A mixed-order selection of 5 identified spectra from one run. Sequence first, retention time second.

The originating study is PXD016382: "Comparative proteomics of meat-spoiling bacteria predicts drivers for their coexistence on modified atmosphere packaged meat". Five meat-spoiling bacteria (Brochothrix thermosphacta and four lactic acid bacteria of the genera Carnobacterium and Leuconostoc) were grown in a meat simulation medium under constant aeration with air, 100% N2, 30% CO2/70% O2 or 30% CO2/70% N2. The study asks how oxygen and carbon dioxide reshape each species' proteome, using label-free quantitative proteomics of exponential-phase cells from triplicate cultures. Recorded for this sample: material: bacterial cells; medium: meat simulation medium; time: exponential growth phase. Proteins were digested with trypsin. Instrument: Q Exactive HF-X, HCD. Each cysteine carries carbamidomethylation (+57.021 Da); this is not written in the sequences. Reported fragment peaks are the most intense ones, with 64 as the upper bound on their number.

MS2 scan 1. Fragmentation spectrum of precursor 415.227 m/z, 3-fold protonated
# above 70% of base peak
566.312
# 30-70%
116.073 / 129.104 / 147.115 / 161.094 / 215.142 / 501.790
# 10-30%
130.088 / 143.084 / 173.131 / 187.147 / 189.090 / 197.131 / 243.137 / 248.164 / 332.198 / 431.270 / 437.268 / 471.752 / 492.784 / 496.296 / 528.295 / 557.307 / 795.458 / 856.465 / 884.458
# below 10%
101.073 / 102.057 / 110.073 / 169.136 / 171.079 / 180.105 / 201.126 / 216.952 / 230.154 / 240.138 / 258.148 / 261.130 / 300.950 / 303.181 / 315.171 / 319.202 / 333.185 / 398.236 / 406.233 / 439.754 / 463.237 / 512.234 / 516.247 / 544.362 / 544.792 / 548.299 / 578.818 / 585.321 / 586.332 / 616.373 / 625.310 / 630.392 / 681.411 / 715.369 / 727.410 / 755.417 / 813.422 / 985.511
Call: STLM(+15.99)NHIVGQK [confident]
Peak annotations:
- 129.104: y1-H2O
- 147.115: y1
- 161.094: a2
- 130.088: y1-NH3
- 528.295: y9^2
- 431.270: y4
- 496.296: y9-CH4SO^2
- 471.752: y8^2
- 189.090: b2
- 332.198: y3
- 795.458: y7
- 439.754: y8-CH4SO^2
- 398.236: y7^2
- 681.411: y6
- 110.073: imm H
- 578.818: y10^2
- 171.079: b2-H2O
- 101.073: imm Q
- 463.237: y8-NH3^2
- 315.171: y3-NH3
- 258.148: y2-NH3
- 512.234: int. LM(+15.99)NH
Elution time: 28.9 minutes

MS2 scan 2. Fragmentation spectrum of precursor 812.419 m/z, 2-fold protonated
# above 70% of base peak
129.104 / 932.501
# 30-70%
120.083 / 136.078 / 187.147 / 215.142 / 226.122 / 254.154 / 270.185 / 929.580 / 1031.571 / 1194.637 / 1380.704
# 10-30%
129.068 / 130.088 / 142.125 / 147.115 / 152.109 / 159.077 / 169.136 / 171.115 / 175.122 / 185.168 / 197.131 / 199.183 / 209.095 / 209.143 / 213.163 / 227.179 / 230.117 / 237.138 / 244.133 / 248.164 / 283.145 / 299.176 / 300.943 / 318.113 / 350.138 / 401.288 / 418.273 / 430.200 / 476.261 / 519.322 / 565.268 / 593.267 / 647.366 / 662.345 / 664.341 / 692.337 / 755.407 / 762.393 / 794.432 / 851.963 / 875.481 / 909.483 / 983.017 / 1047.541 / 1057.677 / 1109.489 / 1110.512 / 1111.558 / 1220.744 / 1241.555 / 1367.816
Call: DKGEYVGIDMDLLR [confident]
Peak annotations:
- 932.501: y8
- 1031.571: y9
- 226.122: b2-H2O
- 1380.704: y12
- 270.185: int. VGI
- 1194.637: y10
- 136.078: imm Y
- 244.133: b2
- 762.393: y6
- 430.200: b4
- 175.122: y1
- 692.337: b6
- 647.366: y5
- 593.267: b5
- 350.138: int. GEY
- 664.341: a6
- 875.481: y7
- 662.345: y11^2
- 283.145: b3-H2O
- 565.268: a5
Elution time: 54.9 minutes

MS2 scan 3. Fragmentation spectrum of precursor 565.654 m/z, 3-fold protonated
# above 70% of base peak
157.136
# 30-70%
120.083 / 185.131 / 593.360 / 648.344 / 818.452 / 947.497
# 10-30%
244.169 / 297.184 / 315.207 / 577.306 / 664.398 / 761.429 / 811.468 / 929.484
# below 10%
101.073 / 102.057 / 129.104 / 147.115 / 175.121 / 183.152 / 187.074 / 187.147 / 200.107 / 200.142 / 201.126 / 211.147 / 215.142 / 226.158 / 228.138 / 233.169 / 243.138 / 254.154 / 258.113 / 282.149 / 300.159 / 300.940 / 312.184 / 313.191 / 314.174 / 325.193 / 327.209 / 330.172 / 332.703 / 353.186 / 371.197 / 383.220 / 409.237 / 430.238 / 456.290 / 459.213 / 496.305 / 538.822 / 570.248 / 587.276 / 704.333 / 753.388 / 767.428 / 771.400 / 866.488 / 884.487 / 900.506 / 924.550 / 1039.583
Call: IAQETLDIFAPLAHR [confident]
Peak annotations:
- 157.136: a2
- 185.131: b2
- 593.360: y5
- 120.083: imm F
- 297.184: y5^2
- 811.468: y7
- 664.398: y6
- 771.400: b7
- 175.121: y1
- 383.220: y3
- 1039.583: y9
- 101.073: imm Q
- 183.152: int. PL-CO
- 496.305: y4
- 215.142: int. TL
- 258.113: int. QE
- 102.057: imm E
- 924.550: y8
- 200.107: int. AQ
- 211.147: int. PL
- 332.703: y6^2
- 330.172: int. TLD
- 313.191: b3
- 187.147: int. TL-CO
- 884.487: b8
- 312.184: y2
- 753.388: b7-H2O
- 459.213: int. ETLD
Elution time: 57.2 minutes

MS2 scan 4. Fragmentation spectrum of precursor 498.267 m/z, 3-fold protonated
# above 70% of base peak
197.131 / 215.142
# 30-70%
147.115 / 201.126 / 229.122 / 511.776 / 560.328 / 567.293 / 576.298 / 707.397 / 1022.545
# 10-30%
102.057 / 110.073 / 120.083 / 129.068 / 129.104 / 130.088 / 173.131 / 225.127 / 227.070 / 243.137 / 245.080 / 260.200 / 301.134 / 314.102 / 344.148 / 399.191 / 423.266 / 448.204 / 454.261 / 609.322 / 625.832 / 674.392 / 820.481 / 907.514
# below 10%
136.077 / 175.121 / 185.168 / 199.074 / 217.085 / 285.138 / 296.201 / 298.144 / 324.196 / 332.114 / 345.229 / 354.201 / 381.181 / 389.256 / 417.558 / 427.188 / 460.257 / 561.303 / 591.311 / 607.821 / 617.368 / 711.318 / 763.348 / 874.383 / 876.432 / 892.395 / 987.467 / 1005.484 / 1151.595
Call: EIVEDSIFHYLK [confident]
Peak annotations:
- 215.142: a2
- 567.293: y9-H2O^2
- 707.397: y5
- 201.126: int. SI
- 147.115: y1
- 229.122: int. VE
- 576.298: y9^2
- 560.328: y4
- 511.776: y8^2
- 1022.545: y8
- 423.266: y3
- 129.104: y1-H2O
- 130.088: y1-NH3
- 907.514: y7
- 102.057: a1
- 625.832: y10^2
- 454.261: y7^2
- 243.137: b2
- 173.131: int. SI-CO
- 120.083: imm F
- 448.204: int. FHY
- 260.200: y2
- 225.127: b2-H2O
- 820.481: y6
- 314.102: int. EDS-H2O
- 227.070: int. ED-H2O
- 245.080: int. ED
- 110.073: imm H
- 344.148: int. VED
- 301.134: int. HY
- 1151.595: y9
- 332.114: int. EDS
- 324.196: b3-H2O
- 217.085: int. ED-CO
- 285.138: int. FH
- 354.201: y5^2
- 417.558: y10^3
- 136.077: imm Y
Elution time: 55.3 minutes

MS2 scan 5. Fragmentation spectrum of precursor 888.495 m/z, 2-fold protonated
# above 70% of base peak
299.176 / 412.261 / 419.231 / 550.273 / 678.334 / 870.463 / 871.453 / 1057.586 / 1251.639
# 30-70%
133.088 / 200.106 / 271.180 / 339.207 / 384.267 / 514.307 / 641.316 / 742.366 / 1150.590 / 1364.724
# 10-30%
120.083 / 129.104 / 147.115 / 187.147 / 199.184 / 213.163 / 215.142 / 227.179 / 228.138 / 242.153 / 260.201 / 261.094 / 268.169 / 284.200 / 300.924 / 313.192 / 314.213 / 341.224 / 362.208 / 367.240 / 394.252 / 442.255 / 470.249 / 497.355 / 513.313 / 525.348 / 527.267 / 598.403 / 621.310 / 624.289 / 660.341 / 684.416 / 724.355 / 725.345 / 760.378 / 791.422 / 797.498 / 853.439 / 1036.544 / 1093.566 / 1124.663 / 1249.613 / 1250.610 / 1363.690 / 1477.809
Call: GAAVLITGGFGTNEEVIK [confident]
Peak annotations:
- 1251.639: y12
- 412.261: b5
- 299.176: b4
- 200.106: b3
- 1150.590: y11
- 384.267: a5
- 1364.724: y13
- 271.180: a4
- 147.115: y1
- 1093.566: y10
- 129.104: y1-H2O
- 525.348: b6
- 1477.809: y14
- 242.153: int. AAV
- 260.201: y2
- 394.252: b5-H2O
- 120.083: imm F
- 1036.544: y9
- 284.200: int. AVL
- 497.355: a6
Elution time: 54.0 minutes